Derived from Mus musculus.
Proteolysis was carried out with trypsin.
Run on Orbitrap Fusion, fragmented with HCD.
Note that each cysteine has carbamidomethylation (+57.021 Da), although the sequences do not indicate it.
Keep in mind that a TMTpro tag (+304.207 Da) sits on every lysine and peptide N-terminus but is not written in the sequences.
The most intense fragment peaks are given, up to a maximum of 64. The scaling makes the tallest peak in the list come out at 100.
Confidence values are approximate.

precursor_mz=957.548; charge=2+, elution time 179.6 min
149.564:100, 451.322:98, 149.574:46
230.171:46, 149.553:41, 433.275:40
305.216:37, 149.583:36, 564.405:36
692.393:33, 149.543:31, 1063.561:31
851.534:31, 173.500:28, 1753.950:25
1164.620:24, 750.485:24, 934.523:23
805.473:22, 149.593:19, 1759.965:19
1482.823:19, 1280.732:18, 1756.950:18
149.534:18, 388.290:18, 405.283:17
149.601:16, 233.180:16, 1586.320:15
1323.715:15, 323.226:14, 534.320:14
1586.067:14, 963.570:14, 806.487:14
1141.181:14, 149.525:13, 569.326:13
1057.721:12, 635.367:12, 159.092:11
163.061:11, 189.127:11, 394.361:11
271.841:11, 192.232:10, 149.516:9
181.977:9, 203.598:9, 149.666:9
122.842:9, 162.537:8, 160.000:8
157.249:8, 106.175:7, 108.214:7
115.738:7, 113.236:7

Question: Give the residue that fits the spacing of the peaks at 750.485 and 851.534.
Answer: For a gap of 101.049, the match is threonine (T), with residue mass 101.048.

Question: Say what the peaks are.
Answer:
- 451.322: y1
- 564.405: y2
- 750.485: y3
- 851.534: y4
- 433.275: b1
- 534.320: b2
- 635.367: b3
- 692.393: b4
- 805.473: b5
- 934.523: b6
- 1063.561: b7
- 1164.620: b8
- 405.283: a1
- 159.092: Imm-W
- 305.216: cleaved tag

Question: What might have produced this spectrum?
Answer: QTTGIEETWLK
Match confidence: confident

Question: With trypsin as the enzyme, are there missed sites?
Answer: Missed sites: 0.

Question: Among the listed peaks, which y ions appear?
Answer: y1, y2, y3 and y4.

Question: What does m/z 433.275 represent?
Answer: That's b1 at m/z 433.275, in other words the first residue (Q), charge 1+.